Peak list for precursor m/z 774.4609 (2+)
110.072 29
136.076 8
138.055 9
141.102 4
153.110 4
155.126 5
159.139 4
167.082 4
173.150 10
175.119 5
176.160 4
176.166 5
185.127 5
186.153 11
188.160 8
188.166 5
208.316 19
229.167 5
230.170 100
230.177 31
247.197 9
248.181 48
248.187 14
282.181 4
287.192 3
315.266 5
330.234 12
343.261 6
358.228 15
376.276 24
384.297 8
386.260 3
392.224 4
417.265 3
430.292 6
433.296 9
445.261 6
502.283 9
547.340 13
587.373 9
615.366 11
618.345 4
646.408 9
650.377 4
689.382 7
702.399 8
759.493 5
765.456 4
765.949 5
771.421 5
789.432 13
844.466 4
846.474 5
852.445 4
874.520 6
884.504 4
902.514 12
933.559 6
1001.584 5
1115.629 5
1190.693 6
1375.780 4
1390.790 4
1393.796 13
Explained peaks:
230.170  whole tag
330.234  a1
358.228  b1
376.276  y1
417.265  a2
433.296  y2
445.261  b2
502.283  b3
547.340  y3
587.373  a4
615.366  b4
646.408  y4
702.399  b5
759.493  y5
765.456  precursor-H2O^2+
765.949  precursor-NH3^2+
771.421  b6-H2O
789.432  b6
874.520  a7
884.504  b7-H2O
902.514  b7
933.559  y7
1001.584  b8
1115.629  b9
1190.693  y10
Proposed peptide: (tmt)-QSGLSSLVNGK(tmt) (firm)
Mods: a TMT 6/10/11-plex tag on the N-terminus and a TMT 6/10/11-plex tag on K11 | Calculated monoisotopic mass: 1546.9085 Da | Explained intensity: 48% | Protein match: E3 ubiquitin-protein ligase TRIM33 (TRIM33, Q9UPN9) | Protein's organism: Homo sapiens | Neutral mass: 1546.907 Da | Order not fixed by the main ion series: none

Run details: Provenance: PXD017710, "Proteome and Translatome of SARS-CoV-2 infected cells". Sampled organism(s): Homo sapiens. Sample details: run type: fraction series; material: cells; fraction: 6. The protease here was trypsin. Acquisition: HCD on Q Exactive HF.